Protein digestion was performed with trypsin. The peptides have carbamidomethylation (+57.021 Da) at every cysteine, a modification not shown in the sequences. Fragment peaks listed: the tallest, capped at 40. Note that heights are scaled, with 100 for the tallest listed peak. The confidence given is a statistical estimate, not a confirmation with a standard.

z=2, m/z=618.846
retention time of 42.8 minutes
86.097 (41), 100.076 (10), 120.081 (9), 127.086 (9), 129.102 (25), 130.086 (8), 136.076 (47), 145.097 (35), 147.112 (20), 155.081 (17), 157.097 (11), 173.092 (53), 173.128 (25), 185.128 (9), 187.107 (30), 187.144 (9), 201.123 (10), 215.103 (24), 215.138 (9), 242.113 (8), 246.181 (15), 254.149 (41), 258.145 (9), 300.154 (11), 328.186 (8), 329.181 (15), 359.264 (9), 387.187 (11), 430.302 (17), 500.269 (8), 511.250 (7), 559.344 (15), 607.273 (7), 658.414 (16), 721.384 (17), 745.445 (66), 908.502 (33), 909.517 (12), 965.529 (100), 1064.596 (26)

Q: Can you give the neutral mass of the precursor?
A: In daltons, 1235.677, from (m/z − 1.00728) × 2.

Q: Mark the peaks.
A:
ion	m/z
imm L/I	86.10
y1-H2O	129.10
y1-NH3	130.09
imm Y	136.08
a2	145.10
y1	147.11
b2-H2O	155.08
int VG	157.10
b2	173.09
int TV-CO	173.13
int AI	185.13
int SV	187.11
int TV	201.12
y2	246.18
b3-H2O	254.15
int TVG	258.15
int VEA	300.15
b4	329.18
y3	359.26
int SVEA	387.19
y4	430.30
y5	559.34
y6	658.41
y7	745.45
y8	908.50
y9	965.53
y10	1064.60

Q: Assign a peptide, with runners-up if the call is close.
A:
- ATVGYSVEAIVK (confidence 99%)